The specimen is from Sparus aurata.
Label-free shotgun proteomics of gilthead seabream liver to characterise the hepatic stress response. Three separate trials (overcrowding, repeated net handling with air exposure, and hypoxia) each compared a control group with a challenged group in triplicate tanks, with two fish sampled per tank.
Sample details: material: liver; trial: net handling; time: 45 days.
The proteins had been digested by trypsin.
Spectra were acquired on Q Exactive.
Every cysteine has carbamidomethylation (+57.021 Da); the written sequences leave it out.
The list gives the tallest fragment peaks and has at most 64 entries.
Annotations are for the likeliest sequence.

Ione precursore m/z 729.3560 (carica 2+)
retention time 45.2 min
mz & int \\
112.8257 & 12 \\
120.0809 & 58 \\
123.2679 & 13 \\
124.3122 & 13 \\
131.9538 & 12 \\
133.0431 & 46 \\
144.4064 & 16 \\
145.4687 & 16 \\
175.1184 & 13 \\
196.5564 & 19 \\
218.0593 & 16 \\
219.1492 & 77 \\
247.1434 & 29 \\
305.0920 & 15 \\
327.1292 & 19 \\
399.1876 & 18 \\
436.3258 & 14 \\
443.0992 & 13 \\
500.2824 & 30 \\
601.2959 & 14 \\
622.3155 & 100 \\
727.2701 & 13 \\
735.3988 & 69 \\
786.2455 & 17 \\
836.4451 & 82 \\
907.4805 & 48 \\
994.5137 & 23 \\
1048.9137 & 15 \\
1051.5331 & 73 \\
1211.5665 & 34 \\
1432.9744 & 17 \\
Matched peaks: y(1) at 175.1184, y(6) at 622.3155, y(7) at 735.3988, y(8) at 836.4451, y(9) at 907.4805, y(10) at 994.5137, y(11) at 1051.5331, y(12) at 1211.5665, b(2) at 247.1434, a(2) at 219.1492, CG internal at 218.0593, CGS internal at 305.0920, Imm-F at 120.0809, Imm-C(cam) at 133.0431
Plausible peptides:
1. VFCGSATLGTTSTR 99%
Modified residues: only the fixed ones | Calculated monoisotopic mass: 1456.6980 Da | Mass error: -0.4 ppm | Taxon: Sparus aurata | Residues the ladder does not order: V1-F2, G9-T13